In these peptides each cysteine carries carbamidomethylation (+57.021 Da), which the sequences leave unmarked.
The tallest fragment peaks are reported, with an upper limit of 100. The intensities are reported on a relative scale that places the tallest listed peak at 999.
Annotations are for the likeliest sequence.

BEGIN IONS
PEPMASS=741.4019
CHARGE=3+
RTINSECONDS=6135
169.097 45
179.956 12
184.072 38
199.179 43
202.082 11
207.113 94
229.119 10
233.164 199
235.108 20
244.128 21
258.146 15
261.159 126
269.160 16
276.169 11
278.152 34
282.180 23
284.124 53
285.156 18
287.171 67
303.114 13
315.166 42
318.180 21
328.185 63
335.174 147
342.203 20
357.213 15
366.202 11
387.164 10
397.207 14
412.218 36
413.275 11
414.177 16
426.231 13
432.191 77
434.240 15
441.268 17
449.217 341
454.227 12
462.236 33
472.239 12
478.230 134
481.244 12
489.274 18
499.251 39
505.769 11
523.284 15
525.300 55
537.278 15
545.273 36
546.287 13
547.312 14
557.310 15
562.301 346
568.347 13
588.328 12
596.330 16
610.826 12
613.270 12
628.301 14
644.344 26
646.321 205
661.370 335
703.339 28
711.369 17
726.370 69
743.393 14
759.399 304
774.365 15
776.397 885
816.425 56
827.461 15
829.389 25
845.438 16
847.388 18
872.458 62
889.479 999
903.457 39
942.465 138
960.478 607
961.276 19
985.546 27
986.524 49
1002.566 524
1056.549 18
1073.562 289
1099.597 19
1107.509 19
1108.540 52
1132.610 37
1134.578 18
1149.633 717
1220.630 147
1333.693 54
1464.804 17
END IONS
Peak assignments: internal-PA = 169.097, internal-GSG-H2O = 184.072, internal-GSG = 202.082, a2 = 207.113, internal-LD = 229.119, internal-IF-CO = 233.164, b2 = 235.108, internal-KD = 244.128, internal-IGS = 258.146, internal-IF = 261.159, internal-FK = 276.169, y2 = 278.152, internal-PAI = 282.180, internal-DPA = 284.124, internal-LNG = 285.156, internal-NGM = 303.114, internal-IGSG = 315.166, internal-GIF = 318.180, internal-LDV = 328.185, y3 = 335.174, internal-LLD = 342.203, internal-DPAI = 397.207, internal-KDPA = 412.218, y4-NH3 = 432.191, internal-LLDV = 441.268, y4 = 449.217, b4 = 478.230, internal-FLLD = 489.274, y5-NH3 = 545.273, y5 = 562.301, y6-NH3 = 644.344, b6 = 646.321, y6 = 661.370, b7 = 759.399, y7 = 776.397, b8 = 816.425, y8-NH3 = 872.458, y8 = 889.479, b9 = 903.457, b10-H2O = 942.465, b10 = 960.478, y9-NH3 = 985.546, y9 = 1002.566, b11 = 1073.562, y10-NH3 = 1132.610, y10 = 1149.633, b12 = 1220.630
Match: SFKDPAIGSGIFLLDVLNGMK, secure, 99%
Chemical formula: C102H164N24O29S | Intensity explained: 88% | Protein's organism: Sordaria macrospora | Residues whose order the peaks leave open: S1-F2, K3-D4, P5-A6, M20-K21

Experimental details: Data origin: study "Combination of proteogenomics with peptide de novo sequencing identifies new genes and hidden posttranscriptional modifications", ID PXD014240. The sample derives from Sordaria macrospora. Proteolysis was carried out with trypsin.